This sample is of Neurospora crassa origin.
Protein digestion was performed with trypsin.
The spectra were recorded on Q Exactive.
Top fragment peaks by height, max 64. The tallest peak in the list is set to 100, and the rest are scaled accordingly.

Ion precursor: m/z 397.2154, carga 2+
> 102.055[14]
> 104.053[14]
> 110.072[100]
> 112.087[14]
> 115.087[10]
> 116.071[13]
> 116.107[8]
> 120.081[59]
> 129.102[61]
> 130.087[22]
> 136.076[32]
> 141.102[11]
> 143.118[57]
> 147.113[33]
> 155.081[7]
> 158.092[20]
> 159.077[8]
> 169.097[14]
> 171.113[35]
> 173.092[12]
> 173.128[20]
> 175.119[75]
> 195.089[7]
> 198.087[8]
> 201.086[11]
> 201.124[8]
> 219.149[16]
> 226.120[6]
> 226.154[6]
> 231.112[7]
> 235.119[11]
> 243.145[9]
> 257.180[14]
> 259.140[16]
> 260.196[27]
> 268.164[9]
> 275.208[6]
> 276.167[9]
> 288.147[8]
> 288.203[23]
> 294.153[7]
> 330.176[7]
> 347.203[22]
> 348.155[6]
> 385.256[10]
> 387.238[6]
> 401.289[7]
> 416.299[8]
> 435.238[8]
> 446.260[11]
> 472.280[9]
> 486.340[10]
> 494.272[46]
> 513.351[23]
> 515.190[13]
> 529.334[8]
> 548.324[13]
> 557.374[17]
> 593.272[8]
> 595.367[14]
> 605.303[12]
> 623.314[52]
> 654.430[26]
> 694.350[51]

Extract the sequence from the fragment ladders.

The 2+ precursor ion, m/z 397.2154, has neutral mass 792.416 Da.

y series, C-terminal end first, starting from the mass of water plus a proton (19.018):
y1 175.119: +156.101 = R
y2 276.167: +101.048 = T
y3 347.203: +71.036 = A
y4 494.272: +147.069 = F
y5 623.314: +129.042 = E
y6 694.350: +71.036 = A
From the end of the y ladder to the whole peptide (MH+): 99.07 = V

For the matched peptide, VAEFATR, the calculated mass is 792.413 Da.

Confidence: 99%
Fragment assignments: 102.055 = immonium E, 112.087 = immonium R-NH3, 120.081 = immonium F, 143.118 = a2, 158.092 = y1-NH3, 171.113 = b2, 175.119 = y1, 259.140 = y2-NH3, 276.167 = y2, 330.176 = y3-NH3, 347.203 = y3, 348.155 = int AEF, 494.272 = y4, 605.303 = y5-H2O, 623.314 = y5, 694.350 = y6